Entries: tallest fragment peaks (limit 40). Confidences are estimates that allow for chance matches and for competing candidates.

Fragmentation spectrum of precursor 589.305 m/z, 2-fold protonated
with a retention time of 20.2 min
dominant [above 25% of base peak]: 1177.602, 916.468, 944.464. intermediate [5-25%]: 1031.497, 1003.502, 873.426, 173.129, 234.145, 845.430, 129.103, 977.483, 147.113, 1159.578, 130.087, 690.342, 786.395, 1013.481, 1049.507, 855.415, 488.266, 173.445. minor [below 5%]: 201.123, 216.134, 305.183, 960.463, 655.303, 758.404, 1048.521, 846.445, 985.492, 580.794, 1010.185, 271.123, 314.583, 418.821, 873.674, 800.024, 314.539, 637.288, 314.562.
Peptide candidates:
- SIMRPNSSASK	0.99
Modifications: none
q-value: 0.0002
Protein's organism: Homo sapiens
Interpreted peaks: 1177.602 is p, 916.468 is a9, 944.464 is b9, 1031.497 is b10, 1003.502 is a10, 873.426 is b8, 173.129 is a2, 234.145 is y2, 845.430 is a8, 129.103 is y1-H2O, 977.483 is y9, 147.113 is y1, 130.087 is y1-NH3, 690.342 is y7, 786.395 is b7, 1013.481 is b10-H2O, 855.415 is b8-H2O, 488.266 is b4, 201.123 is b2, 216.134 is y2-H2O, 305.183 is y3, 960.463 is y9-NH3, 758.404 is a7, 846.445 is y8, 580.794 is p-NH3++

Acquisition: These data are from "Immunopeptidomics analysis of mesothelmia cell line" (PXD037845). organism=Homo sapiens. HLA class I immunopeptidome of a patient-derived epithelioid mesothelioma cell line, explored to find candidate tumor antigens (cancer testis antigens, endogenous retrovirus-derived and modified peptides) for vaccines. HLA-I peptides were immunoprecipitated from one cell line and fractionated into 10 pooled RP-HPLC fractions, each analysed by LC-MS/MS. Note that the peptides were measured with no protease digestion. The instrument used was Orbitrap Fusion.